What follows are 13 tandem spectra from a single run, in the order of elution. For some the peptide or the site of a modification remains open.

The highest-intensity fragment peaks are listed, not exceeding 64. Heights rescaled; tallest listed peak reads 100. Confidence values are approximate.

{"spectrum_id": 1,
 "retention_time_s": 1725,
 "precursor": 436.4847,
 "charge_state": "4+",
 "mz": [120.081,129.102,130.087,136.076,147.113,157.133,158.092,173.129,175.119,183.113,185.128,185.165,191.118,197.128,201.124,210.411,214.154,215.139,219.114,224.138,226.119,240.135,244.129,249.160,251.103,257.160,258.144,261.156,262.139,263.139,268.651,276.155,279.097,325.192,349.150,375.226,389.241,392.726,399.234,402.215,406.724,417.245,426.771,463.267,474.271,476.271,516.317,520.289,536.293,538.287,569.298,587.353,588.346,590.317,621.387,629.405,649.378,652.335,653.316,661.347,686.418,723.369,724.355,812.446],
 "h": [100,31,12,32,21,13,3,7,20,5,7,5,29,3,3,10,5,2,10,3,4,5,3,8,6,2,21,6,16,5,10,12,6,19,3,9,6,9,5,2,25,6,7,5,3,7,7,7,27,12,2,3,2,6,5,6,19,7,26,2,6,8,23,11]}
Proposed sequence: RLEHLYLNNNSIEK
Estimated probability: 0.99
Peak identities: 129.102 (y1-H2O), 130.087 (y1-NH3), 136.076 (imm. Y), 147.113 (y1), 191.118 (b3-H2O++), 258.144 (y2-H2O), 268.651 (b4++), 276.155 (y2), 325.192 (b5++), 389.241 (y3), 399.234 (b3), 406.724 (b6++), 463.267 (b7++), 476.271 (y4), 520.289 (b8++), 536.293 (b4), 590.317 (y5), 621.387 (a5), 649.378 (b5), 812.446 (b6)

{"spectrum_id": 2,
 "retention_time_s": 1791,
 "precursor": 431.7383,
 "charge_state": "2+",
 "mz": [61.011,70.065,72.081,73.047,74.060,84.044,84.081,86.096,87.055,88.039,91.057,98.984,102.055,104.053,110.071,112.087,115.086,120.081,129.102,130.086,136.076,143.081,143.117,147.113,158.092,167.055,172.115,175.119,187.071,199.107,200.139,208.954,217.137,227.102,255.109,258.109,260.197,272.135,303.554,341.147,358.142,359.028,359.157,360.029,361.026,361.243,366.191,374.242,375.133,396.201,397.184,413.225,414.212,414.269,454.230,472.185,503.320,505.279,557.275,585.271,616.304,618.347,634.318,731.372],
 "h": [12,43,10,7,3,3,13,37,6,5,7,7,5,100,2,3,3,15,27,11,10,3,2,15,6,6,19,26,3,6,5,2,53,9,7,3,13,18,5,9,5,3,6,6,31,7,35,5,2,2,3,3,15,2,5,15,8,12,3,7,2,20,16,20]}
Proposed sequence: KDDEKVK with an M+1 precursor
Estimated probability: 0.70
Peak identities: 72.081 (imm. V), 84.044 (imm. E-H2O), 84.081 (imm. K-NH3), 88.039 (imm. D), 102.055 (imm. E), 129.102 (y1-H2O), 130.086 (y1-NH3), 147.113 (y1), 227.102 (b2-NH3), 341.147 (b3-H2O), 359.157 (b3), 503.320 (y4), 618.347 (y5)

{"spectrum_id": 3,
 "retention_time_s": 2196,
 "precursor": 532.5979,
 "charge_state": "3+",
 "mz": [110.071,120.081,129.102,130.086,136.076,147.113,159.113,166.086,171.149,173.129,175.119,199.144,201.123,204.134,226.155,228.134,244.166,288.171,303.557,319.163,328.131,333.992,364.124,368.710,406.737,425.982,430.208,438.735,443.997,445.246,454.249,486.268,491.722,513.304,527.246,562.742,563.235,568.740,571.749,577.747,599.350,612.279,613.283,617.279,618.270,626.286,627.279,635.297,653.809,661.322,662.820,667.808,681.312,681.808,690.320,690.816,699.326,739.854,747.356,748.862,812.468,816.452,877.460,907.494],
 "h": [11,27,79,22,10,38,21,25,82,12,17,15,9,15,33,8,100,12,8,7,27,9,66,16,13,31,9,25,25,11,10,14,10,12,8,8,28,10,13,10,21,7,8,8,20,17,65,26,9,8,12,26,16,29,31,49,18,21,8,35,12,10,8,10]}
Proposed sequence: unknown

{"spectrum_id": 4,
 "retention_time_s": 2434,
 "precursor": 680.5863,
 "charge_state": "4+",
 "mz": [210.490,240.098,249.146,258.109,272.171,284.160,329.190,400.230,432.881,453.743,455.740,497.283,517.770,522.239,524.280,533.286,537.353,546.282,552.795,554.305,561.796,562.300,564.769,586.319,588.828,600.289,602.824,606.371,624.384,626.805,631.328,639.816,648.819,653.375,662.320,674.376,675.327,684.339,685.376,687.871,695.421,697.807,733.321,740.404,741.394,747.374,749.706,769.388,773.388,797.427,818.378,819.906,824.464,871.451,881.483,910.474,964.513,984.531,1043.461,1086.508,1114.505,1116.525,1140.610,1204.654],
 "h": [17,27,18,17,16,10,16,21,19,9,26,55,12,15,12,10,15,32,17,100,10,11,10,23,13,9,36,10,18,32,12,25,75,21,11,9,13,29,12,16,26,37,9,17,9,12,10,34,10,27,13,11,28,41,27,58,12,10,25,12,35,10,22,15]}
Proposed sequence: unassigned

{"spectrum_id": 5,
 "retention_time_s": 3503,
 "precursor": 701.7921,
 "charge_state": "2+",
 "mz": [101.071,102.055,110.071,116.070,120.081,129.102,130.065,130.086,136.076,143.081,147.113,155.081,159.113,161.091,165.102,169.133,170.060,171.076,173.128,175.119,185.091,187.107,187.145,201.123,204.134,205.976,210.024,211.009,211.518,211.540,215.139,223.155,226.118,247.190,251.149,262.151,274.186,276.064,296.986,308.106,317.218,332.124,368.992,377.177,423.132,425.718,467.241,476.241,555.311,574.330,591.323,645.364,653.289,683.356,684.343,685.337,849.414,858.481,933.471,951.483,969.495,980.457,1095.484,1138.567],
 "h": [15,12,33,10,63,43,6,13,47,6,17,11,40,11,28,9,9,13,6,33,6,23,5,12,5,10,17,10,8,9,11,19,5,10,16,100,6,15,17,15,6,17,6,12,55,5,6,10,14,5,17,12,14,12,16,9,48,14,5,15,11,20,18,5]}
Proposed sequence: FC[+57.0215]DMPVFEN[+0.9840]SR
Estimated probability: 0.99
Peak identities: 102.055 (imm. E), 120.081 (imm. F), 175.119 (y1), 262.151 (y2), 308.106 (b2), 377.177 (y3), 423.132 (b3), 653.289 (y5), 849.414 (y7), 980.457 (y8), 1095.484 (y9)

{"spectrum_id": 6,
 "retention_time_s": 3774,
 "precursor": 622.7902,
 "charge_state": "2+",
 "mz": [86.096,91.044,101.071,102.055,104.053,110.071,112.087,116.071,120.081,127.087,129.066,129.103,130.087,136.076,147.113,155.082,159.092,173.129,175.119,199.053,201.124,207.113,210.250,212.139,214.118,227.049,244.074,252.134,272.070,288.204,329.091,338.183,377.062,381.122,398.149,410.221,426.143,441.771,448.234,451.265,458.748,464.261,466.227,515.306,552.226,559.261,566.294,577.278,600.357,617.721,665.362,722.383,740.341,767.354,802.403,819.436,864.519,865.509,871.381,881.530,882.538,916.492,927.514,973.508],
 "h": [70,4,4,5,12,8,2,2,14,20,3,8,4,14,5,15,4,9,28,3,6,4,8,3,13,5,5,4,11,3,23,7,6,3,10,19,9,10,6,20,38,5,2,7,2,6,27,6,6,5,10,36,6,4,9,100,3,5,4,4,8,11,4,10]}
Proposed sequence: C[+57.0215]Q[-17.0265]GPPGVDLYR
Estimated probability: 0.90
Peak identities: 86.096 (imm. L/I), 112.087 (imm. R-NH3), 127.087 (GP-CO internal), 136.076 (imm. Y), 155.082 (GP internal), 175.119 (y1), 244.074 (a2), 252.134 (GPP internal), 272.070 (b2), 329.091 (b3), 338.183 (y2), 398.149 (a4), 410.221 (y7++), 426.143 (b4), 451.265 (y3), 458.748 (y8++), 466.227 (PPGVD internal), 566.294 (y4), 665.362 (y5), 722.383 (y6), 802.403 (y7-NH3), 819.436 (y7), 916.492 (y8), 973.508 (y9)

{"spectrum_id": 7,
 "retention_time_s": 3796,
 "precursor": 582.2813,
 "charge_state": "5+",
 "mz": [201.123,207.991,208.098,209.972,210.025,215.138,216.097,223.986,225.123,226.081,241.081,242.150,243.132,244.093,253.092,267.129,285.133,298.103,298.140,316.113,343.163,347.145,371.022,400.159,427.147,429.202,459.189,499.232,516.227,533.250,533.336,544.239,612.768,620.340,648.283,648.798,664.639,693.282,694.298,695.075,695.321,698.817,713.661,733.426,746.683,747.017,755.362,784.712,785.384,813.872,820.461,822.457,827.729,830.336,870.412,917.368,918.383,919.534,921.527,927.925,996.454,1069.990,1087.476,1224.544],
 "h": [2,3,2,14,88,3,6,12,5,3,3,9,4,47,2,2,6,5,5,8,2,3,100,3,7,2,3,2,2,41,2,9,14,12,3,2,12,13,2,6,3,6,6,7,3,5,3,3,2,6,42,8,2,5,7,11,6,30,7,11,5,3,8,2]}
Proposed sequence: IQGEEIVFHDLN[+0.9840]LTAHGISHC[+57.0215]PTC[+57.0215]R with an M+2 precursor
Estimated probability: 0.70
Other contenders: IQ[+0.9840]GEEIVFHDLNLTAHGISHC[+57.0215]PTC[+57.0215]R with an M+2 precursor (confidence 0.15)
Peak identities (best match): 225.123 (b2-NH3), 242.150 (b2), 267.129 (y4++), 298.103 (GEE-H2O internal), 316.113 (GEE internal), 347.145 (y5++), 400.159 (FHD internal), 459.189 (y7++), 499.232 (VFHD internal), 516.227 (y4-NH3), 533.250 (y4), 544.239 (y9++), 612.768 (y10++), 648.283 (y11++), 693.282 (y5), 698.817 (y12++), 755.362 (y13++), 830.336 (y6), 917.368 (y7), 1087.476 (y9), 1224.544 (y10)

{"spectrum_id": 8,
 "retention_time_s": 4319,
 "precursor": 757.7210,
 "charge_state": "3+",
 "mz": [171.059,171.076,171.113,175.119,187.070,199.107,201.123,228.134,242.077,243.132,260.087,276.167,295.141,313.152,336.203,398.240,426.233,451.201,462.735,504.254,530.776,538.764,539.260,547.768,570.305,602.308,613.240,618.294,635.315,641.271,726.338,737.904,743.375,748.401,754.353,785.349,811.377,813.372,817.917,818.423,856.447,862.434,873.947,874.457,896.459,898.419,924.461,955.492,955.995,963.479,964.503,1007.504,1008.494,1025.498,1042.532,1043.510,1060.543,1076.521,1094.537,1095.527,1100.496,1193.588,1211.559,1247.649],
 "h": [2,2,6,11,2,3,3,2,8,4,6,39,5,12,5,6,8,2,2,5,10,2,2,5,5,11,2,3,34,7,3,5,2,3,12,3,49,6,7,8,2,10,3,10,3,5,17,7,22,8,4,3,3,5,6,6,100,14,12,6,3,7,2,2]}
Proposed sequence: VVHCSDLGLTSVPTNIPFDTR
Estimated probability: 0.99
Peak identities: 171.113 (LG internal), 175.119 (y1), 199.107 (PT internal), 228.134 (NI internal), 276.167 (y2), 295.141 (PTN-H2O internal), 313.152 (PTN internal), 336.203 (b3), 426.233 (PTNI internal), 462.735 (b9++), 504.254 (b10-H2O++), 530.776 (y9++), 547.768 (b11-H2O++), 618.294 (y5-NH3), 635.315 (y5), 641.271 (b6), 748.401 (y6), 754.353 (b7), 811.377 (b8), 862.434 (y7), 924.461 (b9), 1007.504 (b10-H2O), 1042.532 (y9-H2O), 1043.510 (y9-NH3), 1060.543 (y9), 1094.537 (b11-H2O), 1193.588 (b12-H2O)

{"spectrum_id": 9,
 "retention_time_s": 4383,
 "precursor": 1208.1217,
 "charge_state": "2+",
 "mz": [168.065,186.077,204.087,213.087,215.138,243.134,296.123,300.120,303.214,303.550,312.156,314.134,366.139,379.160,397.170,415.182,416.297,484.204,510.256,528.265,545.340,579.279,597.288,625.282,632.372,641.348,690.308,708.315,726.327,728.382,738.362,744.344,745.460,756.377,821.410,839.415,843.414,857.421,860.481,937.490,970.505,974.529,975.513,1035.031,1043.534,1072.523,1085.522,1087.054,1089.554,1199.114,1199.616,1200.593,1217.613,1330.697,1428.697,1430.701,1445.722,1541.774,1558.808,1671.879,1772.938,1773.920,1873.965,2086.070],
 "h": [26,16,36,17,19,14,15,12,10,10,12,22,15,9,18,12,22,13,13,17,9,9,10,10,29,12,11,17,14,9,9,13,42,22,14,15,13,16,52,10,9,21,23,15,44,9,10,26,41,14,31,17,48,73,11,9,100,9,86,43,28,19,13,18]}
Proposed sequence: EISPDTTLLDLQNN[+0.9840]DISELRK
Estimated probability: 0.90
Other contenders: EISPDTTLLDLQN[+0.9840]NDISELRK (confidence 0.05)
Peak identities (best match): 213.087 (PD internal), 215.138 (a2), 243.134 (b2), 296.123 (PDT-H2O internal), 300.120 (SPD internal), 303.214 (y2), 312.156 (b3-H2O), 314.134 (PDT internal), 415.182 (PDTT internal), 416.297 (y3), 528.265 (PDTTL internal), 545.340 (y4), 625.282 (b6-H2O), 632.372 (y5), 641.348 (PDTTLL internal), 726.327 (b7-H2O), 744.344 (b7), 745.460 (y6), 839.415 (b8-H2O), 857.421 (b8), 860.481 (y7), 937.490 (y16++), 970.505 (b9), 975.513 (y8), 1035.031 (y18-NH3++), 1043.534 (y18++), 1072.523 (y9-NH3), 1085.522 (b10), 1087.054 (y19++), 1089.554 (y9), 1199.114 (parent-H2O++), 1199.616 (parent-NH3++), 1200.593 (y10-NH3), 1217.613 (y10), 1330.697 (y11), 1428.697 (y12-NH3), 1445.722 (y12), 1541.774 (y13-NH3), 1558.808 (y13), 1671.879 (y14), 1772.938 (y15), 1873.965 (y16), 2086.070 (y18)

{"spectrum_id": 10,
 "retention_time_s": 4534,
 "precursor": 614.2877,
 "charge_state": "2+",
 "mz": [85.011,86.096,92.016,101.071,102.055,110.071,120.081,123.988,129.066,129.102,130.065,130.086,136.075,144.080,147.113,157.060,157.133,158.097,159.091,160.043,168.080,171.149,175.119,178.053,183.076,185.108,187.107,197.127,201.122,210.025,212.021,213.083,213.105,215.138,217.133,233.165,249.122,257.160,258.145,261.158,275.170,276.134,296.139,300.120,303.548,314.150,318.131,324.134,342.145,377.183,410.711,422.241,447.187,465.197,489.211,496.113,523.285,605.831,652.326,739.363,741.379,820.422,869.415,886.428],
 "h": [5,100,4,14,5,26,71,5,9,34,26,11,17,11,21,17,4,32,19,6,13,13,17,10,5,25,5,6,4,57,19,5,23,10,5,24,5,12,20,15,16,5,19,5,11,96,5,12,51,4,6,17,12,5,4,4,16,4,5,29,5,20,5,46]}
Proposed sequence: [+26.0157]-EWFSETFQK
Estimated probability: 0.85
Peak identities: 101.071 (imm. Q), 102.055 (imm. E), 120.081 (imm. F), 129.102 (y1-H2O), 130.086 (y1-NH3), 147.113 (y1), 159.091 (imm. W), 257.160 (y2-H2O), 258.145 (y2-NH3), 275.170 (y2), 300.120 (SET-H2O internal), 314.150 (a2), 318.131 (SET internal), 324.134 (b2-H2O), 342.145 (b2), 377.183 (TFQ internal), 422.241 (y3), 465.197 (FSET internal), 489.211 (b3), 523.285 (y4), 652.326 (y5), 739.363 (y6), 869.415 (y7-NH3), 886.428 (y7)

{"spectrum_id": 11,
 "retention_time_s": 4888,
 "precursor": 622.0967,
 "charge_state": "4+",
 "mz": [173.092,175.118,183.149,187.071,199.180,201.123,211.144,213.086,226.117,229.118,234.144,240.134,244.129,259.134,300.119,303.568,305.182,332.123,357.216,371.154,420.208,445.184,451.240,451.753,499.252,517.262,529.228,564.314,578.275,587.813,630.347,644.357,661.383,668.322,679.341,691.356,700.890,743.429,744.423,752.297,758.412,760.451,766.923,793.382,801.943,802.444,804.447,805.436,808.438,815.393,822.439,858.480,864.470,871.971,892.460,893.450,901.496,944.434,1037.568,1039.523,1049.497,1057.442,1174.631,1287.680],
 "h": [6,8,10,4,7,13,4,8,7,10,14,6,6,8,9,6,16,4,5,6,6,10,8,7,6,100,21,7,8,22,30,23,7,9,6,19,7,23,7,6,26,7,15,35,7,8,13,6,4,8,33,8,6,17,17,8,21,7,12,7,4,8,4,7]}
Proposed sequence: KDIVTN[-17.0265]NGVIHLIDQVLIPDSAK
Estimated probability: 0.35
Other contenders: KDIVTNN[-17.0265]GVIHLIDQVLIPDSAK (confidence 0.35)
Peak identities (best match): 183.149 (IP-CO internal), 201.123 (y2-NH3), 211.144 (IP internal), 213.086 (PD internal), 226.117 (b2-H2O), 229.118 (DI internal), 244.129 (b2), 259.134 (y5++), 300.119 (PDS internal), 305.182 (y3), 357.216 (b3), 371.154 (PDSA internal), 420.208 (y4), 499.252 (y5-H2O), 517.262 (y5), 587.813 (b11++), 630.347 (y6), 644.357 (b12++), 700.890 (b13++), 743.429 (y7), 758.412 (b14++), 822.439 (b15++), 871.971 (b16++), 1037.568 (b10), 1174.631 (b11)

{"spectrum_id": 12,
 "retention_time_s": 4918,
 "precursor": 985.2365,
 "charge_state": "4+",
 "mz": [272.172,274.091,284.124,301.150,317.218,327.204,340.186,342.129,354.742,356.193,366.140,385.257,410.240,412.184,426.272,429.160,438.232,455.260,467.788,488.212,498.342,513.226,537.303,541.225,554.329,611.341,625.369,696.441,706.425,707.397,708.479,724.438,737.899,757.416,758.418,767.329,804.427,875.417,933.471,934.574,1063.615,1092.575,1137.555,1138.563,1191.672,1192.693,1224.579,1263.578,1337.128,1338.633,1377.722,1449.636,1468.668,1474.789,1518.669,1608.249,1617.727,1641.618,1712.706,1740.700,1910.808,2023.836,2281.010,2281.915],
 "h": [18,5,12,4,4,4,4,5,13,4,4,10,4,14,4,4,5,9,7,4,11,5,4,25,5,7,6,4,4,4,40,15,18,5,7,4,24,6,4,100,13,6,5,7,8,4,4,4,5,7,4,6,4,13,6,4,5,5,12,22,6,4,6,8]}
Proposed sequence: VVAQGVGIPEDSIFTM[+31.9898]ADRGEC[+57.0215]VPGEQEPEPILIPR
Estimated probability: 0.35
Peak identities: 272.172 (y2), 284.124 (PGE internal), 327.204 (GVGI internal), 340.186 (IPE internal), 342.129 (PED internal), 354.742 (y6++), 356.193 (VAQG internal), 385.257 (y3), 412.184 (PGEQ internal), 429.160 (PEDS internal), 438.232 (b5-NH3), 455.260 (b5), 467.788 (y8++), 498.342 (y4), 537.303 (b6-NH3), 541.225 (PGEQE internal), 554.329 (b6), 611.341 (b7), 696.441 (a8), 706.425 (b8-H2O), 707.397 (b8-NH3), 708.479 (y6), 724.438 (b8), 737.899 (y13++), 934.574 (y8), 1063.615 (y9), 1191.672 (y10), 1337.128 (y23++), 1377.722 (y12), 1474.789 (y13)

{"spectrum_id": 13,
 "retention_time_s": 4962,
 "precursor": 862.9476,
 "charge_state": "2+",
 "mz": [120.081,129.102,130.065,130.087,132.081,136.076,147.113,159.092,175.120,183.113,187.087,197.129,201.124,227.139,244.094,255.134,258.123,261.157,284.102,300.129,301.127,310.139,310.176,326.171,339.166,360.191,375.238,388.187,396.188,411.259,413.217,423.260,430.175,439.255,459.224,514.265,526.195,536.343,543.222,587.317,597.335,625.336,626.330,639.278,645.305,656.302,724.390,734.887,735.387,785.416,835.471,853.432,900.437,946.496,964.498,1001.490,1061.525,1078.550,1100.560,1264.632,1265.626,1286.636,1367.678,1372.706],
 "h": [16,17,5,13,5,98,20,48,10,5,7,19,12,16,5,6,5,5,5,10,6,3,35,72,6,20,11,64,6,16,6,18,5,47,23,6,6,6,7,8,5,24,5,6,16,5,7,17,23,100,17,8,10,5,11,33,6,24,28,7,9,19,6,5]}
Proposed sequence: [+26.0157]-LGELWVTDPTPDSLR
Estimated probability: 0.90
Peak identities: 159.092 (imm. W), 175.120 (y1), 197.129 (b2), 326.171 (b3), 375.238 (y3), 411.259 (a4), 439.255 (b4), 587.317 (y5), 625.336 (b5), 785.416 (y7), 900.437 (y8), 1001.490 (y9), 1100.560 (y10), 1286.636 (y11)

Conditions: This sample is of Homo sapiens origin. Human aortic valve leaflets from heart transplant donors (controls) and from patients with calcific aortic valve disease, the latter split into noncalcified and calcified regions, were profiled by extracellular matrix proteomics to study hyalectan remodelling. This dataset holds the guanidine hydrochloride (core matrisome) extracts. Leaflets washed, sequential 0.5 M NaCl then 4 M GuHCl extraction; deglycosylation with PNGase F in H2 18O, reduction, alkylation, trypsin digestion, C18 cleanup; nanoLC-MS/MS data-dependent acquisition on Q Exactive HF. Conditions of this sample: material: aortic valve leaflet; extract: 4 M guanidine hydrochloride extract (core matrisome), deglycosylated. The protease here was trypsin. Recorded with HCD fragmentation (instrument: Q Exactive HF).